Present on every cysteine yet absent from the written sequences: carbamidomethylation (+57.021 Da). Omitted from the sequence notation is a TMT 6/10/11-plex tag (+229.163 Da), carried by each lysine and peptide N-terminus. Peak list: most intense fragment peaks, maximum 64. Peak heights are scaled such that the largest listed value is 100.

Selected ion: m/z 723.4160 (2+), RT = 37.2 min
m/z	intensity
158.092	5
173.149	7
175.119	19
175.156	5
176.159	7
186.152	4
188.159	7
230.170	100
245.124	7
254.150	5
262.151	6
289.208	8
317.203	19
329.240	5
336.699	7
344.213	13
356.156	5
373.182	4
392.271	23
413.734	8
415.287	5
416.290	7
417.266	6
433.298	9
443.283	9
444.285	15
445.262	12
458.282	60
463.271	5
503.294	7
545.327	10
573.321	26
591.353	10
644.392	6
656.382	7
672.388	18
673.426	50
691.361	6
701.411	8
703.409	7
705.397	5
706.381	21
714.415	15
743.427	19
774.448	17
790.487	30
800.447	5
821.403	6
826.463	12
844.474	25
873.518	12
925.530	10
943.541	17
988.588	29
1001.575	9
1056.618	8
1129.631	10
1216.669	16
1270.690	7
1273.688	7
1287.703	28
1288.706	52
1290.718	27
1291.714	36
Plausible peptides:
  SQQVATVIQSR (almost certain, 99%)
Elemental formula: C58[13C]4H109N18[15N]O20
Calculated monoisotopic mass: 1444.8201 Da
Matched intensity: 43%
Backbone bonds with an ion: 10 of 10
Residues whose order the peaks leave open: none
Ion assignments: 158.092 [y1-17], 175.119 [y1], 230.170 [intact tag], 245.124 [y2-17], 262.151 [y2], 289.208 [a1], 317.203 [b1], 373.182 [y3-17], 417.266 [a2], 445.262 [b2], 503.294 [y4], 545.327 [a3], 573.321 [b3], 644.392 [a4], 672.388 [b4], 703.409 [y6], 714.415 [precursor-18^2+], 743.427 [b5], 774.448 [y7], 826.463 [b6-18], 844.474 [b6], 873.518 [y8], 925.530 [b7-18], 943.541 [b7], 1001.575 [y9], 1056.618 [b8], 1129.631 [y10]

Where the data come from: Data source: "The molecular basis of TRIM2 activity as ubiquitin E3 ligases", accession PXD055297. Species in the dataset: Homo sapiens and Mus musculus. Experimental condition: method: TMT isobaric labelling, high pH reversed-phase fractionation, nanoLC-MS/MS DDA; fraction: fraction 10. Protease used: trypsin. MS2 fragmentation method: HCD.